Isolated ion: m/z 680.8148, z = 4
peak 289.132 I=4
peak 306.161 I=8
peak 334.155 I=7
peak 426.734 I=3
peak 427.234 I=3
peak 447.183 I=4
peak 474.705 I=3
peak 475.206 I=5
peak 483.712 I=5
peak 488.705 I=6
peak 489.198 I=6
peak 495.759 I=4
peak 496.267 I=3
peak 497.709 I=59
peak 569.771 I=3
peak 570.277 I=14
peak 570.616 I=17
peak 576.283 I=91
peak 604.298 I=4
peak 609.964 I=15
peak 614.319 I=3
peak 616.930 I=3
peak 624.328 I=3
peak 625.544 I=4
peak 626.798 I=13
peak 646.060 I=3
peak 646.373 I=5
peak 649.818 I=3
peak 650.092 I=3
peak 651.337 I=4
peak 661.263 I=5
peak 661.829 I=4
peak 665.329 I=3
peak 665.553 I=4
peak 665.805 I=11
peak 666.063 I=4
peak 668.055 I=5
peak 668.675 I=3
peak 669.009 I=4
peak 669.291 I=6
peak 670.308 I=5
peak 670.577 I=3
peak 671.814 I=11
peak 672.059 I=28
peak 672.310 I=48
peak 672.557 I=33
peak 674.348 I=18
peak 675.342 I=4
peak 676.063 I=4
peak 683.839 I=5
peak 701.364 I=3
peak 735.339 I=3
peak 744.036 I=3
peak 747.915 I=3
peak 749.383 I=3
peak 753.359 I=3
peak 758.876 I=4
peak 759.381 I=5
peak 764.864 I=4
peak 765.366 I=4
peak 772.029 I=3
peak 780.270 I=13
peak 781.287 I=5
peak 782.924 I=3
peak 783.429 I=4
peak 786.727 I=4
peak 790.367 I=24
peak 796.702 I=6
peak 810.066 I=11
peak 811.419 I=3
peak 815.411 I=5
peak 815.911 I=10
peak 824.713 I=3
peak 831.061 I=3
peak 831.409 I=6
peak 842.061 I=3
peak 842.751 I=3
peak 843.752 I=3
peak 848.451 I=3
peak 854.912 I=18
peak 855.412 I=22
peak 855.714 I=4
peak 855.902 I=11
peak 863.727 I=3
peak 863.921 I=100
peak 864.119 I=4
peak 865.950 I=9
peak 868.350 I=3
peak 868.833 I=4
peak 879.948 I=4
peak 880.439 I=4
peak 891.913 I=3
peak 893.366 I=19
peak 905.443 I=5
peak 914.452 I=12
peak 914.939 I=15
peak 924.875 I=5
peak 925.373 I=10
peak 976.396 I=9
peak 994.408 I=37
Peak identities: 569.771 y9++; 626.798 y10++ +N; 764.864 y12++ +YL; 863.921 y14++ +PT; 576.283 y14+++; 914.452 y15++ +T; 609.964 y15+++; 334.155 b2+ +WF; 780.270 b7+; 893.366 b8+ +L; 994.408 b9+ +T; 749.383 y6-NH3+; 854.912 y14-H2O++; 855.412 y14-NH3++; 905.443 y15-H2O++; 976.396 b9-H2O+; 306.161 a2+; 765.366 y12++ isotope
Top hit: WFGGGC[+57.0215]DLTPTYLNQEDAVHFHR (prob. 0.60) or anything else (prob. 0.40)

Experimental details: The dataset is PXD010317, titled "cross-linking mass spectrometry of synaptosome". The sample material stems from Mus musculus. Conditions of this sample: run type: fraction series; strain: C57BL/6; material: cerebellum; extract: synaptosome fraction; treatment: DSSO cross-linking; fraction: SCX fraction 19. Protease used: trypsin. Which instrument and fragmentation? LTQ Orbitrap Elite and CID.